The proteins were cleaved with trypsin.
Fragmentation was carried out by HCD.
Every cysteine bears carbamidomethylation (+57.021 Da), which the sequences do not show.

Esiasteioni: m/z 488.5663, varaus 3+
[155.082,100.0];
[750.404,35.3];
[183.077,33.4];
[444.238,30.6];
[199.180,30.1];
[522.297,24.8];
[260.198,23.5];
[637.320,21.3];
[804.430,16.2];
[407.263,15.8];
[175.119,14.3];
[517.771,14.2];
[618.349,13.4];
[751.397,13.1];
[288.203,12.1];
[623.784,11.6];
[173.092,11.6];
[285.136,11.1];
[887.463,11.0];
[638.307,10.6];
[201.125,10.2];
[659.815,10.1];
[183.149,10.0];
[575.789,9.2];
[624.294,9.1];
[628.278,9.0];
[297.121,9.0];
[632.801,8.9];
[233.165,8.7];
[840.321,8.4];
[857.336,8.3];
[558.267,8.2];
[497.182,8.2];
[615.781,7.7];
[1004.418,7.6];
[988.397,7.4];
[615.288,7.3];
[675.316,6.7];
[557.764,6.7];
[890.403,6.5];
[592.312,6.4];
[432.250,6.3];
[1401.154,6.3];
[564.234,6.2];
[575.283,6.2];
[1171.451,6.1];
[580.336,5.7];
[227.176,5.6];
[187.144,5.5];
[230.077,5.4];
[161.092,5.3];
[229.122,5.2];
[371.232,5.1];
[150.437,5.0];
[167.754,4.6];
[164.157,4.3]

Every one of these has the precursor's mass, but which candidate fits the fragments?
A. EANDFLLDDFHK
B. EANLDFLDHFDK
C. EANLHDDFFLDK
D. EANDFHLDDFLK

D; EANDFHLDDFLK. b and y ions that find a matching peak: 4 for A, 1 for B, 2 for C and 9 for D.

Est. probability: 99%
Peak identities: y2 at 260.198 | y3 at 407.263 | y4 at 522.297 | y5 at 637.320 | y6 at 750.404 | y7 at 887.463 | y7++ at 444.238 | y8++ at 517.771 | y9++ at 575.283 | y10-NH3++ at 623.784 | b2-H2O at 183.077 | b3-H2O at 297.121 | a2 at 173.092